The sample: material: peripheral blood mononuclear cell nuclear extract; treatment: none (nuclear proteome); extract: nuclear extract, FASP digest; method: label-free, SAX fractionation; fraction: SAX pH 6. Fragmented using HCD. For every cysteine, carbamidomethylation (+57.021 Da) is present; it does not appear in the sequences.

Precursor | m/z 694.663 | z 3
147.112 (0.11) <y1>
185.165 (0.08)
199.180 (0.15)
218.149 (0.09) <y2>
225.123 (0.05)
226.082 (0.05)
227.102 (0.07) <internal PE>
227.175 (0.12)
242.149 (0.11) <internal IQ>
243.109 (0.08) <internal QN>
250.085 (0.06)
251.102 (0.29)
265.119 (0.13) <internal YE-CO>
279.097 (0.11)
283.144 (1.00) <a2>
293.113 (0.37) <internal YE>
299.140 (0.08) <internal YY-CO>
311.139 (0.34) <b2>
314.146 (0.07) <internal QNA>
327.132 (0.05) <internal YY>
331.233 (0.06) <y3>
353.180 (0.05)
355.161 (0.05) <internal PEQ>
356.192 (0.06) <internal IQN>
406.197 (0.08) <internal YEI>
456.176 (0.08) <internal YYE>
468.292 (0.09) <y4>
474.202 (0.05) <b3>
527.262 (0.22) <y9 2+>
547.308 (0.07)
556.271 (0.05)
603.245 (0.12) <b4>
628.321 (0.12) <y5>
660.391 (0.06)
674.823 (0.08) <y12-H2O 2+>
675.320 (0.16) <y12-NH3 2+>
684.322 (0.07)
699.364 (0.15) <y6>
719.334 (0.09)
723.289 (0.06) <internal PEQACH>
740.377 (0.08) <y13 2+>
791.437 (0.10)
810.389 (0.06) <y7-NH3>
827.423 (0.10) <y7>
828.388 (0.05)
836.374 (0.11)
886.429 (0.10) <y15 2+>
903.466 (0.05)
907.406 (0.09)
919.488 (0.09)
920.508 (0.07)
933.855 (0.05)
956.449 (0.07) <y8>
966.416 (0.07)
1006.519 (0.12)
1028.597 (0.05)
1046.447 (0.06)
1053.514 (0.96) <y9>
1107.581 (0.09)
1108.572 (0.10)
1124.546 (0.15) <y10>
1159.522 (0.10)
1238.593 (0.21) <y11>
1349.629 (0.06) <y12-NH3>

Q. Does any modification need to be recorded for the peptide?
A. Modifications to report: none.

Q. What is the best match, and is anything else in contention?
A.
1) FYYEIQNAPEQACHLAK (99%)

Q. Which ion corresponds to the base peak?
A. At m/z 283.144 the ion is a2, which denotes the first 2 residues (FY), charge 1+, minus CO.

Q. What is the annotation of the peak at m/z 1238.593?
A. It is y11 at m/z 1238.593: the last 11 residues (NAPEQACHLAK), charge 1+.

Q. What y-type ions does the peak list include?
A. y1, y2, y3, y4, y5, y6, y7, y8, y9, y10, y11, y13 and y15.